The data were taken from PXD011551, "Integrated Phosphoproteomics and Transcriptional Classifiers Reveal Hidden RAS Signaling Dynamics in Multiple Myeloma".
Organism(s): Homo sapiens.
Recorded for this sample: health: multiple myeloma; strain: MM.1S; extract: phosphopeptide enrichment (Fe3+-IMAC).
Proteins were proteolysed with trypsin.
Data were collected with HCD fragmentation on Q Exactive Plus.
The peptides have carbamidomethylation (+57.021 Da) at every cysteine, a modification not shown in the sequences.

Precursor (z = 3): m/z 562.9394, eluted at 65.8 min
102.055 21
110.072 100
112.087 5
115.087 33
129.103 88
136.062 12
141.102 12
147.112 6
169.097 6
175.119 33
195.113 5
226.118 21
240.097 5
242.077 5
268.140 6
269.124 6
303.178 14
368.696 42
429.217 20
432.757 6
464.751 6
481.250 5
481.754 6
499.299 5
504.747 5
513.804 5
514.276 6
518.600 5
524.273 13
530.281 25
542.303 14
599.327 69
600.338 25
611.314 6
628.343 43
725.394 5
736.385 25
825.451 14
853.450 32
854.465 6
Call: QRLTEPQHGLGS[Phospho]QR, probability 99%
Modifications: phosphorylation on S12
Calculated monoisotopic mass: 1685.7999 Da
Error: -2.1 ppm
Explained intensity: 66%
Source protein: Stromal interaction molecule 1 (STIM1, Q13586)
Species: Homo sapiens
Fragment annotation: 110.07 -> Imm-H; 599.33 -> y6-H3PO4; 628.34 -> b5; 368.70 -> y7-H3PO4²⁺; 175.12 -> y1; 853.45 -> b7; 736.39 -> y7-H3PO4; 530.28 -> prec-H3PO4³⁺; 102.06 -> Imm-E; 226.12 -> int(PQ); 429.22 -> y4-H3PO4; 303.18 -> y2; 542.30 -> y5-H3PO4; 524.27 -> b9²⁺; 611.31 -> b5-NH3; 268.14 -> b2-NH3; 499.30 -> b4; 112.09 -> Imm-R-NH3; 481.25 -> y9-H3PO4²⁺; 725.39 -> b6